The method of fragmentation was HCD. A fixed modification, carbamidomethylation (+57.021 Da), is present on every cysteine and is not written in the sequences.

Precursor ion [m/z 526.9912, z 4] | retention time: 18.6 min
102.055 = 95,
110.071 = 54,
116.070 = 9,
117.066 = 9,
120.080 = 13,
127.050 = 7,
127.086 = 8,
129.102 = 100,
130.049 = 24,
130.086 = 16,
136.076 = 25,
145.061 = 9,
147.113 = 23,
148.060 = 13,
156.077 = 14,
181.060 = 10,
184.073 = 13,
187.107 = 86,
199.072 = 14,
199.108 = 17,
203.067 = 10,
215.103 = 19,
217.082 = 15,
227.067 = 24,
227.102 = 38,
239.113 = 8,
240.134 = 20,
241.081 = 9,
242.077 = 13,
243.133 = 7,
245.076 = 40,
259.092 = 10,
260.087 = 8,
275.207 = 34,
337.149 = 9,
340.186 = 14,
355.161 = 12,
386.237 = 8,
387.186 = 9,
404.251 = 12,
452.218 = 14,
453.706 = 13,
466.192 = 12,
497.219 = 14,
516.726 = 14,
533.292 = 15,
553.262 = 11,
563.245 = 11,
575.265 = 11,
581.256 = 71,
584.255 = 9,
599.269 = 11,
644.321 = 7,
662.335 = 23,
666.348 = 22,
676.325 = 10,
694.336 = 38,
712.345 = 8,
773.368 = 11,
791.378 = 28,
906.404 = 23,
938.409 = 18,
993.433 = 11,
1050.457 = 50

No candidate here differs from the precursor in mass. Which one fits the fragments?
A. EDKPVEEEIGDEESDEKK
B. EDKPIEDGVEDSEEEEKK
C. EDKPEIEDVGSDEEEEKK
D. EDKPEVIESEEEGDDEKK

It is C, EDKPEIEDVGSDEEEEKK. Totals of matched b and y ions: 5 for A, 10 for B, 15 for C and 5 for D.

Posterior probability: 99%
Ion assignments: a1 102.055; int. GS-CO 117.066; int. GS-H2O 127.050; y1-H2O 129.102; y1-NH3 130.086; int. GS 145.061; y1 147.113; int. DV-CO 187.107; int. SD 203.067; int. DV 215.103; a2 217.082; b2-H2O 227.067; b4-NH3^2 227.102; int. EE-H2O 241.081; int. GSD-H2O 242.077; int. EI 243.133; b2 245.076; int. EE 259.092; int. GSD 260.087; y2 275.207; int. PEI 340.186; b3-H2O 355.161; y3-H2O 386.237; y6-H2O^2 387.186; y3 404.251; b4-H2O 452.218; y7^2 453.706; y8^2 497.219; y9-H2O^2 516.726; y4 533.292; y10^2 575.265; b5-H2O 581.256; int. PEIED 584.255; b5 599.269; y5-H2O 644.321; y5 662.335; b6-H2O 694.336; b6 712.345; y6-H2O 773.368; y6 791.378; y7 906.404; b8-H2O 938.409; y8 993.433; y9 1050.457